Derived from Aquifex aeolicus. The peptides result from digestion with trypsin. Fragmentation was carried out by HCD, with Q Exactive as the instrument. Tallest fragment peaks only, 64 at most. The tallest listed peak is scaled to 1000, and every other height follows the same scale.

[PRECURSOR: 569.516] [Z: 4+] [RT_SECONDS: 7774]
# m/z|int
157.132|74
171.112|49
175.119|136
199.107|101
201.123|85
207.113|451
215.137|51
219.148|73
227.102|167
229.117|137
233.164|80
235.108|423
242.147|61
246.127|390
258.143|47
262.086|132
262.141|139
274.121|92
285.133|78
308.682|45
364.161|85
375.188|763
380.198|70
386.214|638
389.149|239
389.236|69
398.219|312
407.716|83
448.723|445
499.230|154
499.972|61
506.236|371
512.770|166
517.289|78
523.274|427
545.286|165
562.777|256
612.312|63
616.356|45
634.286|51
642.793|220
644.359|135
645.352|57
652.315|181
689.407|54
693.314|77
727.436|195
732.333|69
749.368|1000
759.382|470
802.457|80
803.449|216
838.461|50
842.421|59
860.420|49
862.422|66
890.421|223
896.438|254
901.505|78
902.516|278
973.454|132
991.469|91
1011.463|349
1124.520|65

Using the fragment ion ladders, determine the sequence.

From precursor m/z 569.516 and charge 4+, the neutral mass comes to 2274.035 Da.

y ions: C-terminus first, starting mass water plus a proton (19.018):
y1 175.119: +156.101 = R
y3 386.214: +211.095 = a gap that may be N + P (this step gives no order)
y4 523.274: +137.060 = H
y5 652.315: +129.041 = E
y6 749.368: +97.053 = P
y7 896.438: +147.070 = F
y8 1011.463: +115.025 = D
MH+ minus the last y ion: 1263.58 = a gap, not read here

In the b series, reading runs from the N-terminus and begins at a proton (1.007):
b ion 398.219: +397.212 = a gap, not read here
b ion 545.286: +147.067 = F
b ion 644.359: +99.073 = V
b ion 759.382: +115.023 = D
b ion 890.421: +131.039 = M
b ion 991.469: +101.048 = T

From b 991.469, y 1011.463 and the neutral mass: 273.12 = a gap that may be C(+57.02) + L/I, or S + W (this step gives no order)

The steps fix <gap 397.212>FVDMT<gap 273.12>DFPEH<gap 211.095>R, where a mass stands for residues that they leave open.

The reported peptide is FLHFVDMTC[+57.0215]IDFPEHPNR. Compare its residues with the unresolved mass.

397.212 = FLH (calculated 397.211)
273.12 = C[+57.0215]I (calculated 273.115)
211.095 = PN (calculated 211.096)
Whole peptide: calculated 2274.035 Da, measured 2274.035.

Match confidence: secure
Assigned peaks:
175.119	y1 +R
386.214	y3 +PN
523.274	y4 +H
262.141	y4++
652.315	y5 +E
749.368	y6 +P
375.188	y6++
896.438	y7 +F
448.723	y7++
1011.463	y8 +D
506.236	y8++
562.777	y9++ +I
642.793	y10++ +C[+57.0215]
693.314	y11++ +T
398.219	b3 +FLH
545.286	b4 +F
644.359	b5 +V
759.382	b6 +D
380.198	b6++
890.421	b7 +M
991.469	b8 +T
634.286	y10-NH3++
973.454	b8-H2O
233.164	a2
517.289	a4
616.356	a5
862.422	a7
199.107	internal PE-CO
201.123	internal ID-CO
227.102	internal PE
229.117	internal ID
246.127	internal C[+57.0215]I-CO
262.086	internal TC[+57.0215]
274.121	internal C[+57.0215]I
285.133	internal HF
364.161	internal PEH
389.149	internal C[+57.0215]ID
499.230	internal HFVD